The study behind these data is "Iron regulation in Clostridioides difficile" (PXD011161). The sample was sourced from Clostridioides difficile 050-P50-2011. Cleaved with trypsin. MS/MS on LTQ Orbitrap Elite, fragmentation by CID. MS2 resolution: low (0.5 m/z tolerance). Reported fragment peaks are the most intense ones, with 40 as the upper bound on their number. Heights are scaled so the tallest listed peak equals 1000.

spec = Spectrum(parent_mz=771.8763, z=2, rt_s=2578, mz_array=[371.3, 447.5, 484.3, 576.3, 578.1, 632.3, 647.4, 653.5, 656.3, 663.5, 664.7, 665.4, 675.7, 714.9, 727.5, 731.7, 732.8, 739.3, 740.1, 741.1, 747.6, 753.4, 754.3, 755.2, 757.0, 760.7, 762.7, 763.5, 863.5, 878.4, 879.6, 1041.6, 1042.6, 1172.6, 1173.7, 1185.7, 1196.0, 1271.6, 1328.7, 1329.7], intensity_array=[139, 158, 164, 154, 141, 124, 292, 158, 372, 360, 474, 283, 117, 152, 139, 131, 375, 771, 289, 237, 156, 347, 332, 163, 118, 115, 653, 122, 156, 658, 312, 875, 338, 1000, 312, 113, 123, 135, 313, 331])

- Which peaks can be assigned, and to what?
  447.5 -> y4; 576.3 -> y5 +E; 663.5 -> y6 +S; 878.4 -> y8 +NT; 1041.6 -> y9 +Y; 1172.6 -> y10 +M; 1271.6 -> y11 +V; 1328.7 -> y12 +G; 371.3 -> b4; 665.4 -> b6 +MY; 484.3 -> b5-H2O; 647.4 -> b6-H2O; 863.5 -> b8-NH3; 762.7 -> prec-H2O++; 879.6 -> y8 isotope; 1042.6 -> y9 isotope; 1173.7 -> y10 isotope

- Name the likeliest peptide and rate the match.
  TIGVMYNTSEVNSK [very strong]